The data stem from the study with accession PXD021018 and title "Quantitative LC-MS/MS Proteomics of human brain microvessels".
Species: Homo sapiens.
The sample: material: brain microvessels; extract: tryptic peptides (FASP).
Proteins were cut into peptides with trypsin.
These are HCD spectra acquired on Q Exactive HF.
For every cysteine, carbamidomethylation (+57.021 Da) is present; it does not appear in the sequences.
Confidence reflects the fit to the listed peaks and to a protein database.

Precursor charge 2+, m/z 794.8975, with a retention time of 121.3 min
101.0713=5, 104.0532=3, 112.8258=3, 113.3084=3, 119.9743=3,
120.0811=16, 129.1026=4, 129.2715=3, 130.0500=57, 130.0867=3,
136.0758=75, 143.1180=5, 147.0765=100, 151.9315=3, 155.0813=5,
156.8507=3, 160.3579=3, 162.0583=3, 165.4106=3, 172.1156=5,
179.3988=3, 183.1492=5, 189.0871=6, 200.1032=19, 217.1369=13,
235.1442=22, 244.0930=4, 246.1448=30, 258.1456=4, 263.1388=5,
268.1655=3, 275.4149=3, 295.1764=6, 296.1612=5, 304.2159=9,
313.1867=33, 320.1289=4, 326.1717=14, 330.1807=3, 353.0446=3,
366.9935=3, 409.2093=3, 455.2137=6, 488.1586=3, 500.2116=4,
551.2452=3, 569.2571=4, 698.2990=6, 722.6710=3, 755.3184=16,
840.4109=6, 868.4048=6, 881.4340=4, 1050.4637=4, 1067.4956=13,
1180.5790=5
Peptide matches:
  QAIPLDENEGIYVQ 99%
PTMs: none
Precursor mass error: +1.5 ppm
Bonds covered: 7 of 13
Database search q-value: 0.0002
From protein: Major vault protein (MVP, Q14764)
Observed mass: 1587.780 Da
Specificity: one end was not made by the enzyme
Order not shown by the fragments: Q1-A2, P4-N8, E9-G10
Peak assignments:
y1	147.0765
imm(Y)	136.0758
y1-17	130.0500
b3	313.1867
y2	246.1448
int YV-28	235.1442
b2	200.1032
int PLD	326.1717
b10	1067.4956
int PLDENE	698.2990
int PLDE	455.2137
b3-18	295.1764
b3-17	296.1612
int YV	263.1388
a1	101.0713
b11	1180.5790
b8	881.4340
int PLDEN	569.2571
b10-17	1050.4637
int EN	244.0930
y3	409.2093
int DENE	488.1586